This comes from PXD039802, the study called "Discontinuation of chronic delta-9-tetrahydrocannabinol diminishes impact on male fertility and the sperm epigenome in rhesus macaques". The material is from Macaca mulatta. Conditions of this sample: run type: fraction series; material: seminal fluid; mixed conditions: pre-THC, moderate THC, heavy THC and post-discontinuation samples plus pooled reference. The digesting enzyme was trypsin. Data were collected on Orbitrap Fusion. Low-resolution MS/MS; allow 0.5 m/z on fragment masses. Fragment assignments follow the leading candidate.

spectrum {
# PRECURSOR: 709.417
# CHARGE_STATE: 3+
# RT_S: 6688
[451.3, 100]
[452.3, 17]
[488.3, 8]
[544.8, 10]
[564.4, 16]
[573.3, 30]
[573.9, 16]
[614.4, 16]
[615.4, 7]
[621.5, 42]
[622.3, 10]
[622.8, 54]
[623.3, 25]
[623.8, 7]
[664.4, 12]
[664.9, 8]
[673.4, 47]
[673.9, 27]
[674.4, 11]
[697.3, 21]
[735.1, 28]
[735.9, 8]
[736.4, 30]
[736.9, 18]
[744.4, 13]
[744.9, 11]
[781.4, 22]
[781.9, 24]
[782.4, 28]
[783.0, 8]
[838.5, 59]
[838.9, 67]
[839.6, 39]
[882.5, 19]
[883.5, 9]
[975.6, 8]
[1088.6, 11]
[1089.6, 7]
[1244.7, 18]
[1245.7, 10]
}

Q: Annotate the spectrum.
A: [(451.3, "y1 +K[+304.2071]"), (564.4, "y2 +L"), (621.5, "y3 +G"), (781.4, "y4 +C[+57.0215]"), (882.5, "y5 +T"), (975.6, "b6"), (488.3, "b6++"), (1088.6, "b7 +L"), (544.8, "b7++"), (573.3, "b8++ +G"), (1244.7, "b9 +V"), (622.8, "b9++"), (673.4, "b10++ +T"), (782.4, "b12++ +C[+57.0215]G"), (838.9, "b13++ +L"), (664.4, "b10-H2O++"), (744.4, "b11-H2O++"), (452.3, "y1 M+1"), (622.3, "y3 M+1"), (883.5, "y5 M+1"), (1089.6, "b7 M+1"), (1245.7, "b9 M+1")]

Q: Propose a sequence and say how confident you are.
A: [+304.2071]-LDTDILLGVTC[+57.0215]GLK[+304.2071]
Confidence: 0.99
Close rivals: -

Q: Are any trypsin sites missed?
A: No missed sites.

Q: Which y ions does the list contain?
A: y1, y2, y3, y4 and y5.

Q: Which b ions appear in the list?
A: b6, b7, b8, b9, b10, b12 and b13.